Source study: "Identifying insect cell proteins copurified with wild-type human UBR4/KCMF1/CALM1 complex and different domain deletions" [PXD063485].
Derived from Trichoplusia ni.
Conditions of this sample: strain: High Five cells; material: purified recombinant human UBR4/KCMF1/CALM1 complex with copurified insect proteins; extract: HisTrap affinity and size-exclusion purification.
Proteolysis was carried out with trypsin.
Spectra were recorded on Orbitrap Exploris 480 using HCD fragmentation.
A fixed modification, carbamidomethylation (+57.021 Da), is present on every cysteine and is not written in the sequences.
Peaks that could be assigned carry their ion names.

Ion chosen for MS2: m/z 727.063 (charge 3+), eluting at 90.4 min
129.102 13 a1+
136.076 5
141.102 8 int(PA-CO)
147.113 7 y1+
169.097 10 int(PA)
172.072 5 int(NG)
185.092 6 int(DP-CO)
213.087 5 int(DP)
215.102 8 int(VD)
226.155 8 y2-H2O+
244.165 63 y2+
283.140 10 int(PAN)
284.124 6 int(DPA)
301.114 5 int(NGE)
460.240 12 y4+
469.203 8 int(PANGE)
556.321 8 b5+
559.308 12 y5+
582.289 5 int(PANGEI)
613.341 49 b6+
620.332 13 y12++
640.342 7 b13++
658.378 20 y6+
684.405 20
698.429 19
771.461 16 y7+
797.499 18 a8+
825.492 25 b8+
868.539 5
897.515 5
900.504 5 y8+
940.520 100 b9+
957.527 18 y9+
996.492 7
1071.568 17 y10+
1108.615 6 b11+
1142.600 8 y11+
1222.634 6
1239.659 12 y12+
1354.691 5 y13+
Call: [+43.0058]-IRTAAGIVDPANGEIVVTDPK 0.85
Mods: carbamylation on the N-terminus | Calculated monoisotopic mass: 2178.1644 Da | Intensity explained: 88% | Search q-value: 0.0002 | Protein match: Protein 4.1 homolog isoform X1 (LOC113494423, A0A7E5VJS5) | Residues: 1820-1840 | Observed mass: 2178.167 Da | Order not fixed by the main ion series: I1-A5, I7-V8, T18-D19